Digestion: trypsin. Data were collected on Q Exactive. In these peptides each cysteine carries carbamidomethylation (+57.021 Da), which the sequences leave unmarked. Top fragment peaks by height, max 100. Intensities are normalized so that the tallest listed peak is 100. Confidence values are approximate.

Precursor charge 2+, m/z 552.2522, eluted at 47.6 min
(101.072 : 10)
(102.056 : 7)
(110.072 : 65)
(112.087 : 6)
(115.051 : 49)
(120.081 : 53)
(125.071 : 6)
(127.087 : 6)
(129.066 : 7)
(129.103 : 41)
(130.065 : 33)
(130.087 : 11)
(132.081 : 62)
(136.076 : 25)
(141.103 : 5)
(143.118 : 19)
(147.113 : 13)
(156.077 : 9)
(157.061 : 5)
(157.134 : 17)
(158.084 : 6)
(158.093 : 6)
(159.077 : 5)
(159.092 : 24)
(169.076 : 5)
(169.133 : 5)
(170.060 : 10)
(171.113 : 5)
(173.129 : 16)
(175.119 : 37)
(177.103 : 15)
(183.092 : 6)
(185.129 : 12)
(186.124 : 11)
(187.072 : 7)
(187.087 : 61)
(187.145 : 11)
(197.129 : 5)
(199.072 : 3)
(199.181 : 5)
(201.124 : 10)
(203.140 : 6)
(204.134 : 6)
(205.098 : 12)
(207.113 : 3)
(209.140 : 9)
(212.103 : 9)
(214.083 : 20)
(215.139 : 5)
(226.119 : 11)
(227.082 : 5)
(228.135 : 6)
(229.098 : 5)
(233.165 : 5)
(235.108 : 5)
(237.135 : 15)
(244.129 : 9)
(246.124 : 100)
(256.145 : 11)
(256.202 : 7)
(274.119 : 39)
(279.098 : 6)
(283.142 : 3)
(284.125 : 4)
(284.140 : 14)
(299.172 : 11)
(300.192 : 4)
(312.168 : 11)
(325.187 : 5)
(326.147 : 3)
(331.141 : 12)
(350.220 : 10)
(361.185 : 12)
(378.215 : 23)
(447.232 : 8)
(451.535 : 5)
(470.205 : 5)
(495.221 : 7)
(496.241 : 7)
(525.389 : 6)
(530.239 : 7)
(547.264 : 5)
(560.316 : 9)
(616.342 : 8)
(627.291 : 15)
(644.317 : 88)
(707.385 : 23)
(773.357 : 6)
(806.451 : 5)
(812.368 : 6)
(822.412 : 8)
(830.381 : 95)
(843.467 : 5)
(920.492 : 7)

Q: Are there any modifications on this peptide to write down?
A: None.

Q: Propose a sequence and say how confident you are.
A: SWGEPWGER
Conf.: very high
Runners-up: none

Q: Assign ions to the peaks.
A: 175.119: y1; 361.185: y3; 547.264: y4; 644.317: y5; 773.357: y6; 830.381: y7; 274.119: b2; 331.141: b3; 158.093: y1-NH3; 530.239: y4-NH3; 627.291: y5-NH3; 812.368: y7-H2O; 246.124: a2; 284.125: internal-GEP; 470.205: internal-WGEP; 102.056: imm E; 112.087: imm R-NH3; 159.092: imm W

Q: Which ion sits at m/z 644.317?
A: For m/z 644.317, the assignment is y5: the last 5 residues (PWGER), charge 1+.

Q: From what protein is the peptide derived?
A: Cathepsin Z (CTSZ, A0A9L0SA27), residues 261 to 269.

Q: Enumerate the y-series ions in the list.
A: y1, y3, y4, y5, y6 and y7.

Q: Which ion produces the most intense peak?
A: The ion observed at m/z 246.124 is a2. It represents the first 2 residues (SW), charge 1+, minus CO.